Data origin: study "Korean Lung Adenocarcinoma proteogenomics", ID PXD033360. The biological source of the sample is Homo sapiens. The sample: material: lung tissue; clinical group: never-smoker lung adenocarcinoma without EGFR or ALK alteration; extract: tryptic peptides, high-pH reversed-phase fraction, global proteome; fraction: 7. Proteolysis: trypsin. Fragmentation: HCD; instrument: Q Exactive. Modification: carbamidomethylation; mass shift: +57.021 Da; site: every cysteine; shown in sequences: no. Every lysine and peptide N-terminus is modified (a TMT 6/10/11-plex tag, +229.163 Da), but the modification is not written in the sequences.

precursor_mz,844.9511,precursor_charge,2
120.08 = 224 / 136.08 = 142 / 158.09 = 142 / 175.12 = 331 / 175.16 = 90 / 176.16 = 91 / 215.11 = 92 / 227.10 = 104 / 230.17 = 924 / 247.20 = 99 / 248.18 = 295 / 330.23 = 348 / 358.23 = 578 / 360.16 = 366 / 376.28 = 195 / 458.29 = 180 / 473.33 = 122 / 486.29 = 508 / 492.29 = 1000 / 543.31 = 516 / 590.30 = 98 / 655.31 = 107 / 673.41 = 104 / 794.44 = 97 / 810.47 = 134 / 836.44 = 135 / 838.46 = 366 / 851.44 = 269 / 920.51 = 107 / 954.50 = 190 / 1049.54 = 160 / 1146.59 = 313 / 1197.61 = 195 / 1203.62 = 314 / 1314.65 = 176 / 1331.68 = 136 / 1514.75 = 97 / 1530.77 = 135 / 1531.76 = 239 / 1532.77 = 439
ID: QQGPPTPFDFLGR (prob. 99%)
Modifications: only the fixed ones; Precursor error: -0.5 ppm; Share of listed intensity explained: 75%; Protein match: RelA-associated inhibitor (PPP1R13L, Q8WUF5); Protein positions: 168-180; Residues whose order the peaks leave open: P5-T6, P7-D9, F10-G12
Ion assignments: 492.29 is y4; 230.17 is tag ion; 358.23 is b1; 543.31 is b3; 486.29 is b2; 360.16 is internal PFD; 838.46 is b6; 330.23 is a1; 175.12 is y1; 1203.62 is y11; 1146.59 is y10; 851.44 is y7; 120.08 is imm F; 1197.61 is b9; 458.29 is a2; 1314.65 is y12-NH3; 1049.54 is y9; 158.09 is y1-NH3; 1331.68 is y12; 836.44 is precursor-NH3^2+; 810.47 is a6; 655.31 is internal PPTPFD; 590.30 is y5-NH3; 215.11 is y2-NH3